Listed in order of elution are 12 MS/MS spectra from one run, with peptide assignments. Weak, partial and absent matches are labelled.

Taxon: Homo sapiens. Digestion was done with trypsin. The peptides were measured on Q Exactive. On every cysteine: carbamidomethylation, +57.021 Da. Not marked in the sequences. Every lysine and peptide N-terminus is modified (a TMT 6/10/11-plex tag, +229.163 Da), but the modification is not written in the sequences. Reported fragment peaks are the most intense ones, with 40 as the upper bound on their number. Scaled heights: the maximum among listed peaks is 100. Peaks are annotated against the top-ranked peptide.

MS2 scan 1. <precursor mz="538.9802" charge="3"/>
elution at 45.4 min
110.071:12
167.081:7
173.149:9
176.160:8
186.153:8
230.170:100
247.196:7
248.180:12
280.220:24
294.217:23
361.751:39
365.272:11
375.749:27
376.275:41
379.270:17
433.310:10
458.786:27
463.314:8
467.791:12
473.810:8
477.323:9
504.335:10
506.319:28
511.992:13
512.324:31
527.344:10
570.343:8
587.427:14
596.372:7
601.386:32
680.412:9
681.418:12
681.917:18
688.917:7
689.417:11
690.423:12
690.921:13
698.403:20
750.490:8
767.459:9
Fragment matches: 376.275 y1; 504.335 y2; 601.386 y3; 587.427 b1; 294.217 b1^2; 750.490 b2; 375.749 b2^2; 767.459 y5-98; 458.786 b4-98^2; 506.319 prec-98^3; 230.170 tag ion
Peptide call: KYPS(ph)PQK
Probability correct: 99%

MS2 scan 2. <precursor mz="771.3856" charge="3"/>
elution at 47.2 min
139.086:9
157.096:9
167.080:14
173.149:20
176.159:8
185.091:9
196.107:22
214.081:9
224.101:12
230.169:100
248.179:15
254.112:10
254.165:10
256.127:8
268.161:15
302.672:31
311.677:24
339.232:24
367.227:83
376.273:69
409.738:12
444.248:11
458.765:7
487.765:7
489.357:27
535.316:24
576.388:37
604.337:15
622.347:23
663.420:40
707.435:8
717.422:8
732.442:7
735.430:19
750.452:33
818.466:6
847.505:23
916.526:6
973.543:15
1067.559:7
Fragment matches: 376.273 y1; 489.357 y2; 576.388 y3; 663.420 y4; 750.452 y5; 847.505 y6; 367.227 b1; 535.316 b3; 268.161 b3^2; 622.347 b4; 311.677 b4^2; 735.430 b5; 1067.559 b9; 732.442 y5-18; 916.526 y7-98; 458.765 y7-98^2; 973.543 y8-98; 604.337 b4-18; 302.672 b4-18^2; 717.422 b5-18; 818.466 b6-18; 409.738 b6-18^2; 339.232 a1; 707.435 a5; 157.096 internal-PS-28; 167.080 internal-PS-18; 185.091 internal-PS; 256.127 internal-PAS; 230.169 tag ion
Peptide call: HPASLTSSGSSGS(ph)PSSSIK
Probability correct: 95%

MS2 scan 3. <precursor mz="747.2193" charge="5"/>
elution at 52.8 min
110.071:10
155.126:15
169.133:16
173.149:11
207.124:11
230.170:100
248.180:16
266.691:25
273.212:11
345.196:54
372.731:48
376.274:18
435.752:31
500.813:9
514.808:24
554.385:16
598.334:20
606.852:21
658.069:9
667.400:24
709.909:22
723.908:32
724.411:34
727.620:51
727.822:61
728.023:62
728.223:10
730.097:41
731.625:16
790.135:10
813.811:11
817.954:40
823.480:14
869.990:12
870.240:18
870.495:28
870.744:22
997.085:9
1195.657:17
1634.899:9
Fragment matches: 376.274 y1; 266.691 y2^2; 372.731 y4^2; 345.196 b1; 514.808 b5^2; 606.852 b7^2; 723.908 b9^2; 667.400 b12^3; 790.135 b16^3; 813.811 b17^3; 870.495 y6-98; 435.752 y6-98^2; 1634.899 y14-98; 817.954 y14-98^2; 598.334 b7-17^2; 727.620 prec-98^5; 554.385 internal-PVK; 110.071 H immonium; 230.170 tag ion; 724.411 b9^2 iso1; 727.822 prec-98^5 iso1; 728.023 prec-98^5 iso2; 728.223 prec-98^5 iso3
Peptide call: DPTQKPSPHPVKPLSAAPVEGS(ph)PDRK
Probability correct: 90%

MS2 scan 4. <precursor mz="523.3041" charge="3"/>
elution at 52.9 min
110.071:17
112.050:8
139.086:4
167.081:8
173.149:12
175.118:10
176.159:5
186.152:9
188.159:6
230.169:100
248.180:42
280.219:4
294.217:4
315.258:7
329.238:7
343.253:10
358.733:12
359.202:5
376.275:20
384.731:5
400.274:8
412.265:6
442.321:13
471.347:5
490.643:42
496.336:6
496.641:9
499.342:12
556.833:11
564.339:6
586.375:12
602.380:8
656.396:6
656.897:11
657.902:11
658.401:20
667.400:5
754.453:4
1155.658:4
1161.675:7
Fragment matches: 175.118 y1; 359.202 y3; 294.217 b1^2; 490.643 prec-98^3; 230.169 tag ion
Peptide call: KLGVSVS(ph)PSR
Probability correct: 60%
Lower-ranked matches: KLGVS(ph)VSPSR, 30%
The peaks do not settle the modification site.

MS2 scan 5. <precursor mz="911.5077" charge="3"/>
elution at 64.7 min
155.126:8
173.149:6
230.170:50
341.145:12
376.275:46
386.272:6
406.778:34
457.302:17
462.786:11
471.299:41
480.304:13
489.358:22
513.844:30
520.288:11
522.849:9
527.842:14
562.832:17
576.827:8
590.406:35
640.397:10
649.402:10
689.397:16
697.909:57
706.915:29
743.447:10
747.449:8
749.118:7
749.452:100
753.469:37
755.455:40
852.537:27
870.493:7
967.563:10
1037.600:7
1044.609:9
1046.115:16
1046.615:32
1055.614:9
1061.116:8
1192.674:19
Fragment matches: 376.275 y1; 406.778 b3^2; 480.304 b4^2; 471.299 b4-18^2; 527.842 b5-18^2; 230.170 tag ion
Peptide call: KPQFLSAAPTEPCIPM(ox)NK
Probability correct: 60%

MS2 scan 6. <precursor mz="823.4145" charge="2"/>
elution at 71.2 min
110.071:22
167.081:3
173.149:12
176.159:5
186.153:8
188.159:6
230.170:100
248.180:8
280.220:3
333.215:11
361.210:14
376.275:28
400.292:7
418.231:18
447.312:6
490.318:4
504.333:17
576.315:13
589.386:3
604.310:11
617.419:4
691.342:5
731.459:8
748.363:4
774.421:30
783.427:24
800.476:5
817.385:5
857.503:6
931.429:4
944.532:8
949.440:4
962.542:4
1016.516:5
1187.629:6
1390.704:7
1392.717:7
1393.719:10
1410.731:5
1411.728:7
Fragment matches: 376.275 y1; 447.312 y2; 504.333 y3; 617.419 y4; 731.459 y6; 361.210 b1; 418.231 b2; 604.310 b3; 691.342 b4; 748.363 b5; 800.476 y7-98; 857.503 y8-98; 944.532 y9-98; 1187.629 y11-98; 817.385 b6-98; 931.429 b8-98; 333.215 a1; 576.315 a3; 774.421 prec-98^2; 230.170 tag ion
Peptide call: MGWSGS(ph)GGLGAK
Probability correct: 99%

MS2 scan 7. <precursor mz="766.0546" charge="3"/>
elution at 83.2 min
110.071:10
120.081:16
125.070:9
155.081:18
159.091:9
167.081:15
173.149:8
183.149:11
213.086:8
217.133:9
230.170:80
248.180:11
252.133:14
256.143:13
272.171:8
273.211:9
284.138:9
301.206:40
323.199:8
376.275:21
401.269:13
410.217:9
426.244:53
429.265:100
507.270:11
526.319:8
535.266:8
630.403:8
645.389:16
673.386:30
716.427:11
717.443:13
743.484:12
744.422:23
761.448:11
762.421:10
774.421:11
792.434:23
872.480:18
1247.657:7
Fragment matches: 272.171 y2; 426.244 y4; 301.206 b1; 429.265 b2; 526.319 b3; 673.386 b4; 744.422 b5; 872.480 b6; 792.434 y8-98; 273.211 a1; 401.269 a2; 645.389 a4; 716.427 a5; 155.081 internal-PG; 252.133 internal-PPG; 256.143 internal-PW-28; 284.138 internal-PW; 535.266 internal-PPGPW; 120.081 F immonium; 159.091 W immonium; 230.170 tag ion
Peptide call: AQPFAQPPGPWPLSS(ph)PGPR
Probability correct: 85%
Lower-ranked matches: AQPFAQPPGPWPLS(ph)SPGPR, 15%
The peaks do not settle the modification site.

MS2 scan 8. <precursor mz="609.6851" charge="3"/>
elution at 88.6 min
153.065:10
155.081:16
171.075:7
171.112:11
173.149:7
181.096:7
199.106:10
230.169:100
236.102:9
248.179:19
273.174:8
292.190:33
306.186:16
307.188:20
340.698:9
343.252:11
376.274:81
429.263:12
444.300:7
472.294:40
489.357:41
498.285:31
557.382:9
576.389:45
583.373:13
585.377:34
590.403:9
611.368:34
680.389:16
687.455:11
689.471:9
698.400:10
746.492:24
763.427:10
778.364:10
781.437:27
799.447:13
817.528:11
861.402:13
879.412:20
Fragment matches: 376.274 y1; 489.357 y2; 576.389 y3; 689.471 y4; 746.492 y5; 817.528 y6; 429.263 b3; 498.285 b4-98; 611.368 b5-98; 698.400 b6-98; 778.364 b6-18; 799.447 b7-98; 879.412 b7-18; 171.112 internal-GL; 230.169 tag ion
Peptide call: AGAS(ph)ISTLAGLSLK
Probability correct: 99%

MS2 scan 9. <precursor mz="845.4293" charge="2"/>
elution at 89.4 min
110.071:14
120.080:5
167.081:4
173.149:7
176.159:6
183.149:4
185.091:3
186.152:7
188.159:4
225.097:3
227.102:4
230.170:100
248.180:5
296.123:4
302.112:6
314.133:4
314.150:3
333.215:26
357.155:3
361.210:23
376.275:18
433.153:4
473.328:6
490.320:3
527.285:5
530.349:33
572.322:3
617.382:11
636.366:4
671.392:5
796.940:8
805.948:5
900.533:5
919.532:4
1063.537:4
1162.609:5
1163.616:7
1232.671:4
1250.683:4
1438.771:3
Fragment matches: 376.275 y1; 530.349 y3; 617.382 y4; 361.210 b1; 900.533 y7-18; 527.285 b3-98; 333.215 a1; 120.080 F immonium; 230.170 tag ion
Peptide call: MPS(ph)FGMLSPGK
Probability correct: 85%
Lower-ranked matches: MPSFGMLS(ph)PGK, 10%
The peaks do not settle the modification site.

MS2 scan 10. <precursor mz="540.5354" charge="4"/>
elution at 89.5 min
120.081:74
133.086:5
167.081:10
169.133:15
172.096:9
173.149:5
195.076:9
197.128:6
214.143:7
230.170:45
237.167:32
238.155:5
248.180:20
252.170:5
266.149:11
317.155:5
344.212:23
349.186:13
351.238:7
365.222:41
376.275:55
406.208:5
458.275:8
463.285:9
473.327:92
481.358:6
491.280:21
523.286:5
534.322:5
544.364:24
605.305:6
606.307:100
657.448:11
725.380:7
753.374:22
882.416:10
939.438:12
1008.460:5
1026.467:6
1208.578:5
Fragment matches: 376.275 y1; 473.327 y2; 237.167 y2^2; 544.364 y3; 657.448 y4; 344.212 b1; 491.280 b2; 606.307 b3; 753.374 b4; 882.416 b5; 939.438 b6; 1026.467 b7; 1008.460 b7-18; 1208.578 b9-98; 463.285 a2; 725.380 a4; 169.133 internal-PV-28; 197.128 internal-PV; 120.081 F immonium; 230.170 tag ion
Peptide call: NFDFEGSLS(ph)PVIAPK
Probability correct: 95%

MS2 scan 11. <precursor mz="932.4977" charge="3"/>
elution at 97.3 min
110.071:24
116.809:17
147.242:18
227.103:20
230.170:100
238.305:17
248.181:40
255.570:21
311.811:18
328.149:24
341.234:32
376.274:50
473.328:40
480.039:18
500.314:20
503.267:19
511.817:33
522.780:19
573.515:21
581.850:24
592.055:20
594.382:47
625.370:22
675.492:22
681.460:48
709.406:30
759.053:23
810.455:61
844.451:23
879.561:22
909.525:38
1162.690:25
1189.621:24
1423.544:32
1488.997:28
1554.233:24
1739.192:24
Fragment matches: 376.274 y1; 594.382 y3; 709.406 y4; 810.455 y5; 909.525 y6; 503.267 b6^2; 681.460 b4-98; 341.234 b4-98^2; 328.149 internal-TPE; 230.170 tag ion
Peptide call: IRLS(ph)PEPWTPETGLVTDAFK
Probability correct: 90%

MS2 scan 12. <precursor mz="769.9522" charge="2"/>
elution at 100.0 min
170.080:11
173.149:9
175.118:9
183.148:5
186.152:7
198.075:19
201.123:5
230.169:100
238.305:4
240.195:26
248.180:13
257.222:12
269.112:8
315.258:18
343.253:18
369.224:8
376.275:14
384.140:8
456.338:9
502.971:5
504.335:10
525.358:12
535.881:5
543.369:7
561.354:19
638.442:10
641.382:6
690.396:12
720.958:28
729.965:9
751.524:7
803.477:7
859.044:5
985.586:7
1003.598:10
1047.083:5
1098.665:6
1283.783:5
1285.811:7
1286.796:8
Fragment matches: 376.275 y1; 504.335 y2; 561.354 y3; 690.396 y4; 803.477 y5; 343.253 b1; 456.338 b2; 985.586 y7-98; 1098.665 y8-98; 525.358 b3-98; 638.442 b4-98; 751.524 b5-98; 315.258 a1; 720.958 prec-98^2; 230.169 tag ion
Peptide call: ILS(ph)LLEGQK
Probability correct: 99%